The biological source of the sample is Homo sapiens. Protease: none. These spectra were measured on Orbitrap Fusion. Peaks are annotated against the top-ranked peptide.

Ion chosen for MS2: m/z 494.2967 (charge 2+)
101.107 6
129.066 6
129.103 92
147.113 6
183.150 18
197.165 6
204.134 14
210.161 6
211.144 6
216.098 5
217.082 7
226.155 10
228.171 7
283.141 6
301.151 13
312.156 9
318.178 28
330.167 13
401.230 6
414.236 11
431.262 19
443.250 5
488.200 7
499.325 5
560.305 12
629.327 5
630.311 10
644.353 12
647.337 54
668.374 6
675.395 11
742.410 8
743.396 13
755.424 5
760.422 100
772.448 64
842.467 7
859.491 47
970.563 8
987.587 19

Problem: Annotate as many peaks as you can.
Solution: y1 +K 147.113 | y2 +G 204.134 | y3 +N 318.178 | y4 +L 431.262 | y5 +E 560.305 | y6 +S 647.337 | y7 +I 760.422 | y8 +V 859.491 | b2 +KV 228.171 | y1-H2O 129.103 | y3-NH3 301.151 | y4-NH3 414.236 | y6-H2O 629.327 | y6-NH3 630.311 | y7-H2O 742.410 | y7-NH3 743.396 | y8-NH3 842.467 | b2-H2O 210.161 | b2-NH3 211.144 | a1 101.107 | p 987.587 | internal-SE 217.082 | internal-ISE-H2O 312.156 | internal-ISE 330.167 | internal-ISEL 443.250

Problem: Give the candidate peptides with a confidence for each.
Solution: KVISELNGK - very high, 99%

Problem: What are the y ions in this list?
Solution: y1, y2, y3, y4, y5, y6, y7 and y8.